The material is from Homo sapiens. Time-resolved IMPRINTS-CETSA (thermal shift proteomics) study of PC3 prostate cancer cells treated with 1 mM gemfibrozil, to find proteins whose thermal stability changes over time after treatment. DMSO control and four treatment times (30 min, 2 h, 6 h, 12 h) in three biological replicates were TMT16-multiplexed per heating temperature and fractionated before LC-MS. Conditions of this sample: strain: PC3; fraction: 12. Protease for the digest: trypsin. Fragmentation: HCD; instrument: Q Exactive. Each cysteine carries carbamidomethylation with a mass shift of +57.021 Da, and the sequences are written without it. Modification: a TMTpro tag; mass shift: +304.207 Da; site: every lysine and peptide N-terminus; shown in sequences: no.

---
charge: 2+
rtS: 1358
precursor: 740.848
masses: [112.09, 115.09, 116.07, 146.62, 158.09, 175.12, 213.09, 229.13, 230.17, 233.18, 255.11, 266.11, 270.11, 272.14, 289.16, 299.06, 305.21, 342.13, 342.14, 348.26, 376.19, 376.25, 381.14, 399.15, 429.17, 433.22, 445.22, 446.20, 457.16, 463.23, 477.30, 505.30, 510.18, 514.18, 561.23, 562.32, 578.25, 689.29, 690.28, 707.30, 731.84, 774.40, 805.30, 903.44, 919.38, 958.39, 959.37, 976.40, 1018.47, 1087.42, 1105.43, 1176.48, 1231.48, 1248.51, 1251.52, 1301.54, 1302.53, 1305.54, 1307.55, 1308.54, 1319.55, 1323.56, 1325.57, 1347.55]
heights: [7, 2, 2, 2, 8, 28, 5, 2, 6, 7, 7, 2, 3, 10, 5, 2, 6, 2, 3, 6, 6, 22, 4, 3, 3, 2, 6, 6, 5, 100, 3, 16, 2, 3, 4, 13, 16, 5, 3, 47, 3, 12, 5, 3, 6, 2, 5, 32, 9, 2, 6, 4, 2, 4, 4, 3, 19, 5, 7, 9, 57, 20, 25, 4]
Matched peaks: y1 +R (175.12), y2 +N (289.16), y3 +S (376.19), y4 +S (463.23), y5 +D (578.25), y6 +E (707.30), y8 +PD (919.38), y9 +G (976.40), y10 +E (1105.43), b1 +A (376.25), b2 +E (505.30), b3 +G (562.32), b5 +PD (774.40), b6 +E (903.44), b7 +D (1018.47), y1-NH3 (158.09), y2-NH3 (272.14), y4-H2O (445.22), y4-NH3 (446.20), y5-NH3 (561.23), y6-H2O (689.29), y7-NH3 (805.30), y9-H2O (958.39), y9-NH3 (959.37), y10-H2O (1087.42), a1 (348.26), a2 (477.30), parent-H2O++ (731.84), int(PD) (213.09), int(GPD) (270.11), int(PDE) (342.13), int(EGPD) (399.15), int(PDED) (457.16), R-NH3 immonium (112.09), intact tag (305.21)
Best match: AEGPDEDSSNR
Est. probability: 99%
Other contenders: n/a
Modifications: only the fixed ones
Chemical formula: C52[13C]7H94N16[15N]2O26
Bonds covered: 9 of 10
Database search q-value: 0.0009
Organism: Homo sapiens
Measured neutral mass: 1479.681 Da
Order not shown by the fragments: P4-D5